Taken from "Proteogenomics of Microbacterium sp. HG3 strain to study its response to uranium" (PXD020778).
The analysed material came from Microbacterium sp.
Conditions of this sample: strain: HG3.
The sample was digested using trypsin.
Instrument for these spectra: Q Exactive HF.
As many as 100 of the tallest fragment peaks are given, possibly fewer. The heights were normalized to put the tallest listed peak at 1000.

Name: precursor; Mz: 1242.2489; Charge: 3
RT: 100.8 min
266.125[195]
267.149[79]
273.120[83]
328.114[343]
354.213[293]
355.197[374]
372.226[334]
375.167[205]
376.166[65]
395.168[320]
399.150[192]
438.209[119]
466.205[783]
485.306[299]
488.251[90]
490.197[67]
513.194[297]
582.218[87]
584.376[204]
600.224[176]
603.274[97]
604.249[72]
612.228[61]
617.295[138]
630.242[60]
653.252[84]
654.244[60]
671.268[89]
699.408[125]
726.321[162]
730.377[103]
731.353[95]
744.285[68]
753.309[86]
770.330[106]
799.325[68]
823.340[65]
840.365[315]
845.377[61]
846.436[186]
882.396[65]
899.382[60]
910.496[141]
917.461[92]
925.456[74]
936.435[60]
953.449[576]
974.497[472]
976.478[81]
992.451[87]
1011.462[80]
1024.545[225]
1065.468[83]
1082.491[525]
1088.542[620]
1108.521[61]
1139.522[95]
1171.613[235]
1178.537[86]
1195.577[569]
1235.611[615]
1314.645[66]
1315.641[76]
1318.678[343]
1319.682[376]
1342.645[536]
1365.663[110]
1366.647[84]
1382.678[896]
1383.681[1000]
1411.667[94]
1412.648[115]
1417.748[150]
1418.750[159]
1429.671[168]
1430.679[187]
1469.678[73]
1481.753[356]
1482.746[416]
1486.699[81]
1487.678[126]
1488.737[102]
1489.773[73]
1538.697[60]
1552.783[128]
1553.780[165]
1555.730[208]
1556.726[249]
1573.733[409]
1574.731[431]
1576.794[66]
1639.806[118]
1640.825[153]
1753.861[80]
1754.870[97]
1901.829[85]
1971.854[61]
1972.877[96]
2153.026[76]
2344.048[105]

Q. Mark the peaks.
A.
  372.226 y3 +QPK
  485.306 y4 +L
  584.376 y5 +V
  699.408 y6 +D
  846.436 y7 +M(+15.99)
  974.497 y9 +GA
  1088.542 y10 +N
  1235.611 y11 +F
  1382.678 y12 +F
  1481.753 y13 +V
  1552.783 y14 +A
  1639.806 y15 +S
  1753.861 y16 +N
  266.125 b3 +AGH
  395.168 b4 +E
  466.205 b5 +A
  726.321 b7 +PY
  840.365 b8 +N
  953.449 b9 +I
  1082.491 b10 +E
  1195.577 b11 +L
  1342.645 b12 +F
  1429.671 b13 +S
  1486.699 b14 +G
  1573.733 b15 +S
  354.213 y3-H2O
  355.197 y3-NH3
  910.496 y9-CH4SO
  1024.545 y10-CH4SO
  1171.613 y11-CH4SO
  1318.678 y12-CH4SO
  1365.663 y12-NH3
  1417.748 y13-CH4SO
  1139.522 y22-H2O++
  823.340 b8-NH3
  1065.468 b10-NH3
  1411.667 b13-H2O
  1412.648 b13-NH3
  1469.678 b14-NH3
  1555.730 b15-H2O
  438.209 a5
  925.456 a9
  1314.645 a12
  273.120 internal ANS
  328.114 internal PDD
  375.167 internal PYN
  399.150 internal PDDA
  488.251 internal PYNI
  513.194 internal PDDAN
  600.224 internal PDDANS
  617.295 internal PYNIE
  730.377 internal PYNIEL
  1315.641 a12 isotope
  1319.682 y12-CH4SO isotope
  1383.681 y12 isotope
  1418.750 y13-CH4SO isotope
  1430.679 b13 isotope
  1482.746 y13 isotope
  1553.780 y14 isotope
  1556.726 b15-H2O isotope
  1574.731 b15 isotope
  1754.870 y16 isotope

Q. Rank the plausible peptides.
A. AGHEAPYNIELFSGSPDDANSAVFFNGAM(+15.99)DVLQPK, probability 99%

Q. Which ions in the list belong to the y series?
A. y3, y4, y5, y6, y7, y9, y10, y11, y12, y13, y14, y15 and y16.

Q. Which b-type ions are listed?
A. b3, b4, b5, b7, b8, b9, b10, b11, b12, b13, b14 and b15.

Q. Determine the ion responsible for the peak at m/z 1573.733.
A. m/z 1573.733 = b15; the first 15 residues (AGHEAPYNIELFSGS), charge 1+.

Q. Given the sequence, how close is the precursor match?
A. Against the calculated m/z of 1242.2457, the error is +2.6 ppm.